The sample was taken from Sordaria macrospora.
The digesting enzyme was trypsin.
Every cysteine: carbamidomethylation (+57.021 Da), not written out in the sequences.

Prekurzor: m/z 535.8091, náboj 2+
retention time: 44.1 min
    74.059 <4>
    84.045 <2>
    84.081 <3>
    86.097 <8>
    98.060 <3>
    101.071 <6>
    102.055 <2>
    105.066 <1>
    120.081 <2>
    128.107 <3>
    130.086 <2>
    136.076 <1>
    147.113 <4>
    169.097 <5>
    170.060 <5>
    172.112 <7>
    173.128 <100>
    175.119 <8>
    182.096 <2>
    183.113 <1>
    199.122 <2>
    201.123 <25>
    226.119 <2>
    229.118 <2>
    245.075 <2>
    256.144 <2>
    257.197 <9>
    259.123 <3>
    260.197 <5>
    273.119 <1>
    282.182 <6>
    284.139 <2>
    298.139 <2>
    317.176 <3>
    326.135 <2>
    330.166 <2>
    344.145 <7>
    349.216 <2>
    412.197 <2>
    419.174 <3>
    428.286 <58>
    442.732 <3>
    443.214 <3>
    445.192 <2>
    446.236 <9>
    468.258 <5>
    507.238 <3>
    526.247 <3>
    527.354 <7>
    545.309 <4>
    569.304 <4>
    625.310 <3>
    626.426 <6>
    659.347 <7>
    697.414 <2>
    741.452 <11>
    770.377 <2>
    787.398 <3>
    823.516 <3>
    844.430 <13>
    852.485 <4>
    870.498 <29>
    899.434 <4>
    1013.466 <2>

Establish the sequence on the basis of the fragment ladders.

Charge 2+ and m/z 535.8091 put the neutral mass of the precursor at 1069.604 Da.

y series from the C-terminal end, starting value H2O + H+ (19.018):
y1 147.113: +128.095 = K
y2 260.197: +113.084 = L/I
y4 428.286: +168.089 = possibly A + P (order not shown)
y5 527.354: +99.068 = V
y6 626.426: +99.072 = V
y7 741.452: +115.026 = D
y8 870.498: +129.046 = E
Last y -> MH+ (whole peptide): 200.11 = possibly L/I + S, or T + V (order not shown)

b ladder, read from the N-terminal end, beginning with a proton (1.007):
b2 201.123: +200.116 = possibly L/I + S, or T + V (order not shown)
b3 330.166: +129.043 = E
b4 445.192: +115.026 = D

Combined: [gap 200.116]EDVV[gap 168.089]LK. These steps give only the mass of each gap. Mass does not tell L from I, so L stands for either.

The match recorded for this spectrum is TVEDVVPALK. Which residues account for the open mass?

- TV: calculated 200.116, observed 200.116
- PA: calculated 168.090, observed 168.089
Calculated mass 1069.602 Da; observed 1069.604 Da.

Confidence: secure, 99%
Fragment matches:
- a_1, 74.059
- E-H2O immonium, 84.045
- K-NH3 immonium, 84.081
- L/I immonium, 86.097
- E immonium, 102.055
- y_1-NH3, 130.086
- y_1, 147.113
- internal PA, 169.097
- a_2, 173.128
- b_2-H2O, 183.113
- b_2, 201.123
- internal VE, 229.118
- internal ED, 245.075
- y_2, 260.197
- internal PAL, 282.182
- internal VED-H2O, 326.135
- b_3, 330.166
- internal VED, 344.145
- y_4, 428.286
- internal VEDV, 443.214
- b_4, 445.192
- b_5-H2O, 526.247
- y_5, 527.354
- y_6, 626.426
- y_7, 741.452
- y_8-H2O, 852.485
- y_8, 870.498